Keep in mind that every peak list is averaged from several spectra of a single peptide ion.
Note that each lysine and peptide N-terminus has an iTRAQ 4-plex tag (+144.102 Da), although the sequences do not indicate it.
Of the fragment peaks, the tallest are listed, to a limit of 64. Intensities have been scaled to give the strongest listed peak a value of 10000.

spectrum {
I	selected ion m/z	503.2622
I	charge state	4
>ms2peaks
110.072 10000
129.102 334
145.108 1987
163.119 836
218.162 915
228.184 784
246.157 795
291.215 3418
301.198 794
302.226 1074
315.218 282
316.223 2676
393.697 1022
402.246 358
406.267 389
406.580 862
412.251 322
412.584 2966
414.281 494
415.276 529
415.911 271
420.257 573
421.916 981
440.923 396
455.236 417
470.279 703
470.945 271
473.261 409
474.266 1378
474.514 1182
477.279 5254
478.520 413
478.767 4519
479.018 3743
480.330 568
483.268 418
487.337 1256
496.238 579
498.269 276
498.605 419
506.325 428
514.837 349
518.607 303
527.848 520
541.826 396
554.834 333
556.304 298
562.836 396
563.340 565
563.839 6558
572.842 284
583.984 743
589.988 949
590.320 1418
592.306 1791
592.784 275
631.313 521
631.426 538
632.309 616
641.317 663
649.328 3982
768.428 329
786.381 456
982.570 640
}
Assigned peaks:
* 110.072 = imm(H)
* 145.108 = intact tag
* 218.162 = a1
* 246.157 = b1
* 291.215 = y1
* 316.223 = b3^2
* 393.697 = y6^2
* 402.246 = y2-H2O
* 406.267 = b5-H2O^2
* 415.276 = b5^2
* 420.257 = y2
* 477.279 = y3
* 478.767 = precursor-H3PO4^4
* 479.018 = precursor-H3PO4^4 iso1
* 506.325 = b7-H3PO4^2
* 563.839 = b8-H3PO4^2
* 592.306 = y4
* 592.784 = y10-H3PO4^2
* 631.313 = y5-H2O
* 641.317 = y11-H3PO4^2
* 649.328 = y5
* 786.381 = y6
Putative IDs:
1) TLKPTLS[Phospho]DHGDGEK (50%)
2) TLKPT[Phospho]LSDHGDGEK (50%)
Source protein: SH2 domain-containing adapter protein E (She, Q8BSD5) | Taxon: Mus musculus

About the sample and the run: Source species: Mus musculus. Fragmentation | HCD.